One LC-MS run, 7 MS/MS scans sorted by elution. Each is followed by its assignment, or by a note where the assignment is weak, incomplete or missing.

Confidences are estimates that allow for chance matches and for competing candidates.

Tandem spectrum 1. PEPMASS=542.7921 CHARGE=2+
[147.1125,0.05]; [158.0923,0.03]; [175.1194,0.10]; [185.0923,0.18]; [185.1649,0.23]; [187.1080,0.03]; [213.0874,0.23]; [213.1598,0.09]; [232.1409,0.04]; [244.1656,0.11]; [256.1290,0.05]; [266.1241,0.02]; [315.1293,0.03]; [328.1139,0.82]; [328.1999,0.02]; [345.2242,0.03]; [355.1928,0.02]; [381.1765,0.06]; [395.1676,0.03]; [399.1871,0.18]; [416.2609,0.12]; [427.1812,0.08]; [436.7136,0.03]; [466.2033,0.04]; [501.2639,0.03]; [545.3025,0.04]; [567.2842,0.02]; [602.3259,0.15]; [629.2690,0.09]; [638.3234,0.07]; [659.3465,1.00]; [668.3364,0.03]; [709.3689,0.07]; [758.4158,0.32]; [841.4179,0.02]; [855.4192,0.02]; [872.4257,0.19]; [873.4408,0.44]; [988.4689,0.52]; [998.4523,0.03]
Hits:
#1 LVYAHQEPK - 0.99
PTMs: none; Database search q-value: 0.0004; Precursor neutral mass: 1083.570 Da; Specificity: one end was not made by the enzyme; Stretches of unproven order: L1-V2, Q6-E7
Assigned peaks:
ion	m/z
a2	185.1649
y7	872.4257
y2	244.1656
b2	213.1598
y6	709.3689
y5	638.3234
y1	147.1125
y7²⁺	436.7136
y4	501.2639
b7	841.4179
y3-H2O	355.1928

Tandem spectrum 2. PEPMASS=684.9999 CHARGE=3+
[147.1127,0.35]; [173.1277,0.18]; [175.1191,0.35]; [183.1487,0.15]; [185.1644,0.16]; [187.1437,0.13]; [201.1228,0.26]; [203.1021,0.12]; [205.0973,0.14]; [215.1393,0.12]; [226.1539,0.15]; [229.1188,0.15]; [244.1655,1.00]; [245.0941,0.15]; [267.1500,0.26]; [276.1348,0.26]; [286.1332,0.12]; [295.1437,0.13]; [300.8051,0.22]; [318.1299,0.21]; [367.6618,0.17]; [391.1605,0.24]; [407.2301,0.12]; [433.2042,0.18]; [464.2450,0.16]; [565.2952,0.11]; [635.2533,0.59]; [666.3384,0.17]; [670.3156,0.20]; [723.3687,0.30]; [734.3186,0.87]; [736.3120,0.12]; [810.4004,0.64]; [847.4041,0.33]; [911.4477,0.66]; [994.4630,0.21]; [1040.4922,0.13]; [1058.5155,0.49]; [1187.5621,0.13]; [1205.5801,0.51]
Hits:
#1 EEDGFRLFFTSVPGGHEK with an M+1 precursor - 0.90
PTMs: none; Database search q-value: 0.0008; Precursor neutral mass: 2051.978 Da (M+1 peak); Stretches of unproven order: E1-R6, V12-E17
Assigned peaks:
ion	m/z
b6	734.3186
y9	911.4477
y8	810.4004
y11	1205.5801
y10	1058.5155
y1	147.1127
b7	847.4041
y7	723.3687
FF-CO internal	267.1500
b8	994.4630
b6²⁺	367.6618
GF internal	205.0973
y10-H2O	1040.4922
FF internal	295.1437
y11-H2O	1187.5621

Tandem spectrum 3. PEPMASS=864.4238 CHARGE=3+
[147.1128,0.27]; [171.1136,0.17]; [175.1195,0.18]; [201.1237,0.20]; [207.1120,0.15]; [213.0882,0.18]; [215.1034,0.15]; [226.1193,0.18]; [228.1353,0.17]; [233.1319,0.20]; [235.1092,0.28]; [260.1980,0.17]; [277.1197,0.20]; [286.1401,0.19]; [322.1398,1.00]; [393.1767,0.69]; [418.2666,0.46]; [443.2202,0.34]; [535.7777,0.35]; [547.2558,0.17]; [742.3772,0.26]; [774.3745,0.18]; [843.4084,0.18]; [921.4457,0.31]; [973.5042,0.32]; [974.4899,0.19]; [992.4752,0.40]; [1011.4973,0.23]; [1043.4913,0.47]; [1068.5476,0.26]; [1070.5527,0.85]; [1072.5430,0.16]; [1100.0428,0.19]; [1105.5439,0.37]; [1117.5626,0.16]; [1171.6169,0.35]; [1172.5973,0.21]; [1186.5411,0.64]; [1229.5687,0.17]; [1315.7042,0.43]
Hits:
#1 SAYALGGLGSGIC(cam)PNKETLM(ox)DLGTK, carrying a sodium ion in place of a proton (+21.982 Da) at an undetermined site - 0.40
#2 other - 0.60
Precursor neutral mass: 2590.250 Da
Assigned peaks:
ion	m/z
b3	322.1398
b4	393.1767
y20²⁺	1043.4913
y4	418.2666
y1	147.1128
y20-CH4SO²⁺	1011.4973
y4-NH3²⁺	201.1237
y21²⁺	1100.0428
DLG internal	286.1401
LGG internal	228.1353

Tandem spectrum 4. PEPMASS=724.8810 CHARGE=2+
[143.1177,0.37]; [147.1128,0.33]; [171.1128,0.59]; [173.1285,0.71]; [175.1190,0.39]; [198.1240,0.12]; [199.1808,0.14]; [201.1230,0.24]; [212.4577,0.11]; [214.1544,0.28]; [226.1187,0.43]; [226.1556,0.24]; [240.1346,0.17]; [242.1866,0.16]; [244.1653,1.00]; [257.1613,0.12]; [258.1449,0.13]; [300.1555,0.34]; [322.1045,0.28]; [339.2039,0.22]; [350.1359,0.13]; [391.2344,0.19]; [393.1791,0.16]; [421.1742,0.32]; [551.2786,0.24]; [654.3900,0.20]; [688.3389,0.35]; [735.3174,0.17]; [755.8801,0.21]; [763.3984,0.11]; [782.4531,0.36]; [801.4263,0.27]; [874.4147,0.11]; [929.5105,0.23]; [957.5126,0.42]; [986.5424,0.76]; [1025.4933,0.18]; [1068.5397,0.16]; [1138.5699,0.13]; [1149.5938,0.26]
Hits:
#1 LGEYGFQN(-nh3)AVLVR - 0.60
#2 other - 0.40
Precursor neutral mass: 1447.747 Da
Assigned peaks:
ion	m/z
y9	986.5424
b2	171.1128
y1	175.1190
a2	143.1177
y7	782.4531
b3	300.1555
y6	654.3900
GEY internal	350.1359
y2-NH3	257.1613

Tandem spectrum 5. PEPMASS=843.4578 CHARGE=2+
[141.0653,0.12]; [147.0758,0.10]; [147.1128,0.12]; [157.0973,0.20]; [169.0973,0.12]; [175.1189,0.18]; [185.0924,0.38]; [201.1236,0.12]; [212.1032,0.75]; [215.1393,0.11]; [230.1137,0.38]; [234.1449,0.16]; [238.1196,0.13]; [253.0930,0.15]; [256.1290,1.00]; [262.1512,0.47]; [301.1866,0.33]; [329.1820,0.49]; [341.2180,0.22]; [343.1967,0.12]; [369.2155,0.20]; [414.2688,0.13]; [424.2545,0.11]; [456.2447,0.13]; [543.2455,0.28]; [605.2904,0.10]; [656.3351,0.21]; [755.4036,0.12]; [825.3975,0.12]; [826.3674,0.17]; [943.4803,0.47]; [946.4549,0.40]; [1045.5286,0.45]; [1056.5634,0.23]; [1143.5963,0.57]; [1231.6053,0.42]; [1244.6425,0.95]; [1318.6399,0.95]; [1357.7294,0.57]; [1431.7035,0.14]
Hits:
#1 GTAVLTSLTSVLH(cam)DSK - 0.70
#2 other - 0.30
Precursor neutral mass: 1684.901 Da
Assigned peaks:
ion	m/z
y11	1244.6425
b3-H2O	212.1032
y10	1143.5963
y12	1357.7294
b4	329.1820
y8	943.4803
b3	230.1137
a4	301.1866
y4	543.2455
y9	1056.5634
y5	656.3351
y2	234.1449
y1	147.1128
SL internal	201.1236
b2-H2O	141.0653
y7-NH3	825.3975
y6	755.4036
b5-H2O	424.2545
LT internal	215.1393

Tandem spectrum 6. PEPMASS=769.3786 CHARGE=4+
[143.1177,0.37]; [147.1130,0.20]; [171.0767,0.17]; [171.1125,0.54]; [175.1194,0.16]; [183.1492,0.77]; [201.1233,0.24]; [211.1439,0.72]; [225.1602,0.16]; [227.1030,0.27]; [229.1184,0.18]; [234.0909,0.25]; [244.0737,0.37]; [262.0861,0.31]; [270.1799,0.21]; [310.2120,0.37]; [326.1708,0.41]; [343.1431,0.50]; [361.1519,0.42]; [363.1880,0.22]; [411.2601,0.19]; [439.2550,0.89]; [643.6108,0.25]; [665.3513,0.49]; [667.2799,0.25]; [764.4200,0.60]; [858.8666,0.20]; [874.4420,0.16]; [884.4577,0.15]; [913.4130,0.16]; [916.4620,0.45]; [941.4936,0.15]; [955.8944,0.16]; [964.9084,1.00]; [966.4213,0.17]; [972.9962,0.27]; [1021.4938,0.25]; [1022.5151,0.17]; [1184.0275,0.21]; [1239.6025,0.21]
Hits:
#1 GLVPIVEPEVLPDGDHDLEHC(cam)QYVSEK - 0.90
PTMs: carbamidomethylation on C21; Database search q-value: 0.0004; Precursor neutral mass: 3073.485 Da; Specificity: one end was not made by the enzyme; Stretches of unproven order: G1-L2, P4-E7, P8-L11, P12-D13, G14-H20, C21-V24, S25-E26
Assigned peaks:
ion	m/z
y16²⁺	964.9084
PIVE internal	439.2550
b2	171.1125
PIVEPE internal	665.3513
VEP internal	326.1708
LVP internal	310.2120
a2	143.1177
y16³⁺	643.6108
y3	363.1880
b3	270.1799
y20²⁺	1184.0275
y1	147.1130
y14²⁺	858.8666
y7	913.4130
y16-H2O²⁺	955.8944

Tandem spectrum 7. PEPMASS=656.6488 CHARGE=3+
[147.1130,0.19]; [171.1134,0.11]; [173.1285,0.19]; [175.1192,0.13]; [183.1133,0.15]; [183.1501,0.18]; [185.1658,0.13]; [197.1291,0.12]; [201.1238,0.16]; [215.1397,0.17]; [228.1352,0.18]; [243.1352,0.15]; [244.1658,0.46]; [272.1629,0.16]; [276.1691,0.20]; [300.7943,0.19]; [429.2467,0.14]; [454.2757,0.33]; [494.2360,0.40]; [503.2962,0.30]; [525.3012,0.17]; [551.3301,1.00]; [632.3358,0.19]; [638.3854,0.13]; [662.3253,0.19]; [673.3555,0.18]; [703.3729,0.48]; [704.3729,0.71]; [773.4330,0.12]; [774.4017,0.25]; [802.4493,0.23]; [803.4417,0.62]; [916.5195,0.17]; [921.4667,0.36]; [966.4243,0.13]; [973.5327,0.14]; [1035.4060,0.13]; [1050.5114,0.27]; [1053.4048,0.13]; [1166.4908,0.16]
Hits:
#1 DTNGENIAESLVAEGLASR with a sodium ion in place of a proton (+21.982 Da) (unlocalised) - 0.40
#2 other - 0.60
Precursor neutral mass: 1966.925 Da
Assigned peaks:
ion	m/z
y7	703.3729
y5	503.2962
y8	802.4493
y6	632.3358
b11	1166.4908
y4-NH3	429.2467
y1	175.1192
b10-H2O	1035.4060
b10	1053.4048

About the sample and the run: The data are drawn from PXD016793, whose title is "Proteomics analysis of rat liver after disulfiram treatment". Organism of origin: Rattus norvegicus. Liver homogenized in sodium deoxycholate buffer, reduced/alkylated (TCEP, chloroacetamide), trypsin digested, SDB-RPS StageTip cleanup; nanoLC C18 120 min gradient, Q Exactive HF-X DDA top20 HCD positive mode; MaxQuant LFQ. The sample: strain: Sprague-Dawley; material: liver; treatment: none (standard diet alone); dose: 0 mg/kg body weight; medium: standard diet; time: 12 weeks. The protease used was trypsin. Precursors were fragmented using HCD.